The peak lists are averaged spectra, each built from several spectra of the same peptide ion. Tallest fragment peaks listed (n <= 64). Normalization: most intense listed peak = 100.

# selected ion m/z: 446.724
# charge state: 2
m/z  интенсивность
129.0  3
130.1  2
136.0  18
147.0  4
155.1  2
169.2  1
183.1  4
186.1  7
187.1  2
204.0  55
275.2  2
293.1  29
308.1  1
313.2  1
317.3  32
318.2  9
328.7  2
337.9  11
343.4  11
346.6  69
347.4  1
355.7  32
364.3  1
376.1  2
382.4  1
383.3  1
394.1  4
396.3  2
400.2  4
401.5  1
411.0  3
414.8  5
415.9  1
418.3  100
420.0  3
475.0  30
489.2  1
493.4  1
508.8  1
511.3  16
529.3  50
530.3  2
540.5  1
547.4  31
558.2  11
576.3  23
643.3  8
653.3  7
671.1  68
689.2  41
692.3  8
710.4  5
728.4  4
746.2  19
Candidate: E[-18.0106]AYETLGK
Confidence in the match: very strong
Other possibilities: none found
Molecular formula: C40H61N9O14
Monoisotopic mass: 891.4338 Da
Explained intensity: 57%
Order not fixed by the main ion series: E1-A2
Peak identities: 147.0 y1, 204.0 y2, 317.3 y3, 418.3 y4, 547.4 y5, 710.4 y6, 355.7 y6^2, 183.1 b2, 475.0 b4, 576.3 b5, 689.2 b6, 746.2 b7, 129.0 y1-H2O, 186.1 y2-H2O, 400.2 y4-H2O, 692.3 y6-H2O, 558.2 b5-H2O, 728.4 b7-H2O, 136.0 imm(Y)

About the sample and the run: Species of origin: Schizosaccharomyces pombe. Fragmentation was done with CID. Expect fragment mass errors of up to 0.5 m/z.